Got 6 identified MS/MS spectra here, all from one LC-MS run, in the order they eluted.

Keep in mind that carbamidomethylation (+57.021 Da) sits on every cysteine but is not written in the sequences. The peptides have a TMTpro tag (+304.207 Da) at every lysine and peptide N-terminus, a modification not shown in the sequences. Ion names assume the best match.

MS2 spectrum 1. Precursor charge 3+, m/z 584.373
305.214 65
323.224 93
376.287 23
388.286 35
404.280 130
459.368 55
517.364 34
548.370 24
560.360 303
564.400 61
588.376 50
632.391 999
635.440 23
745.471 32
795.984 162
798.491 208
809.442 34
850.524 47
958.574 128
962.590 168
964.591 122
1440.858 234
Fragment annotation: whole tag = 305.214, a1 = 376.287, b1 = 404.280, b2 = 517.364, y7++ = 560.360, y2 = 564.400, b3 = 632.391, y3 = 635.440, b4 = 745.471, y5 = 850.524
Ranking:
1. VIDLRTNAIK 99%
Mods: only the fixed ones
Share of listed intensity explained: 57%
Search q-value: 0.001
Protein: Autophagy-related protein 16-1 (ATG16L1, Q676U5)

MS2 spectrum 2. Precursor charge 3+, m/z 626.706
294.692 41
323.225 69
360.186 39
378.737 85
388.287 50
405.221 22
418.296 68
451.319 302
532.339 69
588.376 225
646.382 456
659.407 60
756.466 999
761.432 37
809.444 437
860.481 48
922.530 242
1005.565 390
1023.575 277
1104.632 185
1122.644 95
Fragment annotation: y2++ = 294.692, y4++ = 378.737, int. VPAH = 405.221, b1 = 418.296, y1 = 451.319, b2 = 532.339, y2 = 588.376, b3 = 646.382, y3 = 659.407, y4 = 756.466, b4 = 809.444, b5 = 922.530, b6-H2O = 1005.565, b6 = 1023.575, b7-H2O = 1104.632, b7 = 1122.644
Ranking:
1. INNYLTVPAHK 99%
Mods: only the fixed ones
Share of listed intensity explained: 94%
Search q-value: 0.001
Protein: Sodium/hydrogen exchanger 1 (SLC9A1, P19634)

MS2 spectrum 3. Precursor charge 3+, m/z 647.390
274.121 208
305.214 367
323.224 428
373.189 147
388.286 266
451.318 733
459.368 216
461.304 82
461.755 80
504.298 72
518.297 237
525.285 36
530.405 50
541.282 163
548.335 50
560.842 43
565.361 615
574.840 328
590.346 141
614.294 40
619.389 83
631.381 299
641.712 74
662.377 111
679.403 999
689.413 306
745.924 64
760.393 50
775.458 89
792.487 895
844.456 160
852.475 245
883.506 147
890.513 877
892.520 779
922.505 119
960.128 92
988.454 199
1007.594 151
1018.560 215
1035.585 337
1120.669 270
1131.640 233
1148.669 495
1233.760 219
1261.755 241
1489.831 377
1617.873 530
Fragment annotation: whole tag = 305.214, y1 = 451.318, b5++ = 461.755, b6++ = 518.297, y2-NH3 = 548.335, y2 = 565.361, b7++ = 574.840, b8++ = 631.381, prec-NH3+++ = 641.712, y3-NH3 = 662.377, y3 = 679.403, y4-NH3 = 775.458, y4 = 792.487, b5 = 922.505, a6 = 1007.594, b6-NH3 = 1018.560, b6 = 1035.585, a7 = 1120.669, b7-NH3 = 1131.640, b7 = 1148.669, a8 = 1233.760, b8 = 1261.755, b10 = 1489.831
Ranking:
1. REGFQLLLNNK 99%
Mods: only the fixed ones
Share of listed intensity explained: 58%
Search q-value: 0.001
Protein: Regulator of microtubule dynamics protein 3 (RMDN3, Q96TC7)

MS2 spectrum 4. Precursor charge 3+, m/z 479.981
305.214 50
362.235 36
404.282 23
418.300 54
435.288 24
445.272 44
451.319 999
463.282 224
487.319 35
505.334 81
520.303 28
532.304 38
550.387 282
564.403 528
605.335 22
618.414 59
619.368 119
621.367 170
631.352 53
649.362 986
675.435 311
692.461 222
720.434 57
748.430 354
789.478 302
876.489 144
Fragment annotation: whole tag = 305.214, b1 = 418.300, y1 = 451.319, b2-H2O = 487.319, b2 = 505.334, y2 = 550.387, b3 = 618.414, b4 = 675.435, b5 = 789.478
Ranking:
1. ISIGNVVK 99%
Mods: only the fixed ones
Share of listed intensity explained: 41%
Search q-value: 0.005
Protein: Talin-1 (TLN1, Q9Y490)

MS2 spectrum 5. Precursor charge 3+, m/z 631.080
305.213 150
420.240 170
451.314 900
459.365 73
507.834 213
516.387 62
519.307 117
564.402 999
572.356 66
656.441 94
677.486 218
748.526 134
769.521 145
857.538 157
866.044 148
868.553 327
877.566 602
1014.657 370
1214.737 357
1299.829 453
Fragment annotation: whole tag = 305.213, y1 = 451.314, b6++ = 507.834, y2 = 564.402, b7++ = 572.356, b3-NH3 = 656.441, y3 = 677.486, y4 = 748.526, b4-NH3 = 769.521, y5 = 877.566, b6 = 1014.657, b8 = 1214.737
Ranking:
1. VRLLIDEAILK 99%
Mods: only the fixed ones
Share of listed intensity explained: 74%
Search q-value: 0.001
Protein: Serine--tRNA ligase, cytoplasmic (SARS1, P49591)

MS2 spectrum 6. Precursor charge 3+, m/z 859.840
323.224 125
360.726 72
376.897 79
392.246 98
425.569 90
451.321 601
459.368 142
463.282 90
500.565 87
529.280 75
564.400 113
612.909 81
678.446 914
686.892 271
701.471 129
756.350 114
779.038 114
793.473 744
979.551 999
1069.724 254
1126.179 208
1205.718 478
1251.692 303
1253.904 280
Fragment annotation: b1 = 392.246, y1 = 451.321, b2 = 463.282, y2 = 564.400, y4 = 678.446, b11++ = 686.892, y5 = 793.473, y6 = 979.551, y8 = 1205.718
Ranking:
1. SAIARQGGLVDLLWDGGLK 90%
Mods: only the fixed ones
Share of listed intensity explained: 67%
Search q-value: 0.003
Protein: Glycerol-3-phosphate acyltransferase 4 (GPAT4, Q86UL3)

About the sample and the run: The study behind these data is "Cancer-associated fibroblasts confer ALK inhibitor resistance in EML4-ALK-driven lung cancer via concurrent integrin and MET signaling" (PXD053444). The sample comes from Homo sapiens. The sample: run type: fraction series; extract: whole proteome (no phospho-enrichment); tmt channels: vehicle (DMSO) or ALK inhibitor (AL1), monoculture or coculture with fibroblasts, 4 replicates each; fraction: 01. The digesting enzyme was trypsin. These spectra were measured on Q Exactive.